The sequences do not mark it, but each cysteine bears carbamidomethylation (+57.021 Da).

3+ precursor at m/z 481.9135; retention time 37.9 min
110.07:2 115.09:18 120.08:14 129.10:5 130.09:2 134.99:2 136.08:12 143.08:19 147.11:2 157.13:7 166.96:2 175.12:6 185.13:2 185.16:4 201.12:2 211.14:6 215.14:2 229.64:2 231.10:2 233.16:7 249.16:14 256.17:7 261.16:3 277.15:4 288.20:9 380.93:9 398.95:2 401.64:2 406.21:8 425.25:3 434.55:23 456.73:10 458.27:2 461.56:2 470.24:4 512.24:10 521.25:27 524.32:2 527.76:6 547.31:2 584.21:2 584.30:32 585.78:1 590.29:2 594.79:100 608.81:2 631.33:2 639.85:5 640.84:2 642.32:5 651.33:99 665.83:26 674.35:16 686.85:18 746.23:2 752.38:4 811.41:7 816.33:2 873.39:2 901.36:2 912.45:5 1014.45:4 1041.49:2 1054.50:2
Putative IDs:
* AALFETHGAEEIR, confident
Mods: none; Molecular formula: C63H98N18O21; Calculated monoisotopic mass: 1442.7154 Da; Explained intensity: 70%; Protein: Conserved oligomeric Golgi complex subunit 1 (COG1, Q8WTW3); Neutral mass: 1442.719 Da
Peak assignments: 594.79 -> y_10++, 651.33 -> y_11++, 521.25 -> y_9++, 434.55 -> y_11+++, 143.08 -> b_2, 115.09 -> a_2, 686.85 -> y_12++, 674.35 -> y_6, 120.08 -> immonium F, 456.73 -> y_8++, 512.24 -> y_9-H2O++, 288.20 -> y_2, 406.21 -> y_7++, 811.41 -> y_7, 233.16 -> int LF-CO, 256.17 -> b_3, 157.13 -> int AL-CO, 175.12 -> y_1, 912.45 -> y_8, 642.32 -> y_11-H2O++, 261.16 -> int LF, 110.07 -> immonium H, 231.10 -> int ET, 185.13 -> int AL, 585.78 -> y_10-H2O++

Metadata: The specimen is from Homo sapiens. Fragmentation mode: HCD.